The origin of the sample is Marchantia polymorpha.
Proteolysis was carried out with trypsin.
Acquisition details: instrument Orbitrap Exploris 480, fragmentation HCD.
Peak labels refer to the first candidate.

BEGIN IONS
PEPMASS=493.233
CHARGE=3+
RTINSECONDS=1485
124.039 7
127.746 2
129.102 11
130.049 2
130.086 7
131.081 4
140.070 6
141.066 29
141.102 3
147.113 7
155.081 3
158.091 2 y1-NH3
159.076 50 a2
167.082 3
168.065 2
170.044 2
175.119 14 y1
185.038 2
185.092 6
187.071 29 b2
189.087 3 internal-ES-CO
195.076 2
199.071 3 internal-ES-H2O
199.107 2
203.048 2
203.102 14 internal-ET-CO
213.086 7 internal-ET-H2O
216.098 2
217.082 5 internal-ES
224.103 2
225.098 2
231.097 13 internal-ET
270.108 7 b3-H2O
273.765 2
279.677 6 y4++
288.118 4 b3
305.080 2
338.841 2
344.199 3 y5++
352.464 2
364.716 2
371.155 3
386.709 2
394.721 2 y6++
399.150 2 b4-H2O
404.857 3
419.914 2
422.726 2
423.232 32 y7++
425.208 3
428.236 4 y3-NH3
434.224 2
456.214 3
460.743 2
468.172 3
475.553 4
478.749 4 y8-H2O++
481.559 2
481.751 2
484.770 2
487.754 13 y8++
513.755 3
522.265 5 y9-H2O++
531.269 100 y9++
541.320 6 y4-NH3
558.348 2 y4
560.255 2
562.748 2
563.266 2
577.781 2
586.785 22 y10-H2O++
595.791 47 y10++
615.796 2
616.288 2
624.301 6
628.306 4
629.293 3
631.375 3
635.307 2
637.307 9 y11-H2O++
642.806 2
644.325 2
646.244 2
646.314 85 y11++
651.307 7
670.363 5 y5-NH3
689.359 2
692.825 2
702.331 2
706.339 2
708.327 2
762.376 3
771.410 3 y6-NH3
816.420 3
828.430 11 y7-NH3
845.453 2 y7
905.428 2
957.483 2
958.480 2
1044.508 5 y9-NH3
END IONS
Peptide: GETESEGTELNRR
Confidence: near certain, 99%
Modified residues: none
Molecular formula: C57H96N20O26
Theoretical neutral mass: 1476.6805 Da
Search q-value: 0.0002
Observed mass: 1476.677 Da
Order taken from the database: G1-E2, L10-R12